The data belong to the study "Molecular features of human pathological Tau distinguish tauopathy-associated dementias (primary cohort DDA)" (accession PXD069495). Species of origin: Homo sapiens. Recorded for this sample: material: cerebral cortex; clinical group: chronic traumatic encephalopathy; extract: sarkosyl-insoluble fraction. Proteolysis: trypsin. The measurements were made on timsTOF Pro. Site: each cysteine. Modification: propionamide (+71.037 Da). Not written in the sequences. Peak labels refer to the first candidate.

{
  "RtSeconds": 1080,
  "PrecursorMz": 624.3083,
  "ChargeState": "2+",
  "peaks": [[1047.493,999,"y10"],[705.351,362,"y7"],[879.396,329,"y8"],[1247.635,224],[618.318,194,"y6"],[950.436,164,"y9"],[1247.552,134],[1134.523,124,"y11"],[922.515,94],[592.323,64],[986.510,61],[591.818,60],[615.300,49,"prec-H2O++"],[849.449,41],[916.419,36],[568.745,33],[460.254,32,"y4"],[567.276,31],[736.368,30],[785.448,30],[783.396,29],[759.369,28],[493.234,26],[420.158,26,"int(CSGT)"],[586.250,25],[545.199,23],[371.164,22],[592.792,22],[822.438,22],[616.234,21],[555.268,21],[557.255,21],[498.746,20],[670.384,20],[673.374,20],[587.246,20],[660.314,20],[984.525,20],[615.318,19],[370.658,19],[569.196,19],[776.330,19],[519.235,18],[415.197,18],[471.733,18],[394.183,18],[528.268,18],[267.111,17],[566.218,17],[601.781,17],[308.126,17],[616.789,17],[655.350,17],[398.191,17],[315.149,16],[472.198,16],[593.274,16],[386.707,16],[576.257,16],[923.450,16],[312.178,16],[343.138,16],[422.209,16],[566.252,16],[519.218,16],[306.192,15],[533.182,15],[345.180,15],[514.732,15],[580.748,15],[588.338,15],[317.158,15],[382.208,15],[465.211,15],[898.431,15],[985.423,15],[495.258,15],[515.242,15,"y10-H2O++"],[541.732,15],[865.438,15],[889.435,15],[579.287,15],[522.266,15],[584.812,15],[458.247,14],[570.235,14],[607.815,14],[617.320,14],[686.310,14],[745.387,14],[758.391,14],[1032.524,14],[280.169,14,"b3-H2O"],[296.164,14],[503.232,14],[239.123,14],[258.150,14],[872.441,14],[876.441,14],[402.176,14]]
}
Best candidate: LSPACSGTSTPR (prob. 0.99)
PTMs: only the fixed ones
Intensity explained: 52%
Bonds covered: 7 of 11
Taxon: Homo sapiens